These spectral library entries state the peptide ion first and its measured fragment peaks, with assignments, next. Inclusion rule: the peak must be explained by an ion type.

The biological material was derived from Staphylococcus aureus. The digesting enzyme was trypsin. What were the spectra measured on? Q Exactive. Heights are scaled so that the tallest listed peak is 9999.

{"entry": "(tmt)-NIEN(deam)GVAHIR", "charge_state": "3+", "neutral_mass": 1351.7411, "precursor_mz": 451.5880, "mass_to_charge": [102.055,110.072,145.061,173.056,175.119,181.108,209.103,223.155,230.170,251.150,271.176,288.203,308.172,316.218,322.187,344.213,365.193,408.236,425.262,429.303,457.297,479.273,496.299,558.345,586.340,595.368,635.361,652.389,683.356,701.367,730.394,740.378,750.389,758.388,767.416,829.461,857.457,878.447,896.458,928.493], "h": [4409,2780,483,244,3335,448,2267,666,1772,621,570,2328,318,967,689,9999,339,1006,6142,4050,6913,812,8627,698,4191,1579,329,3449,214,1592,1036,328,556,3923,2861,465,466,228,412,247], "ann": ["immonium E","immonium H","int. N(deam)G-CO","int. N(deam)G","y1","int. AH-CO","int. AH","int. HI-CO","tag ion","int. HI","y2-NH3","y2","int. VAH","a1","int. AHI","b1","int. GVAH","y3-NH3","y3","a2","b2","y4-NH3","y4","a3","b3","y5","y6-NH3","y6","b4-H2O","b4","a5","b5-H2O","y7-NH3","b5","y7","a6","b6","y8-H2O","y8","b7"]}
Est. probability: 99%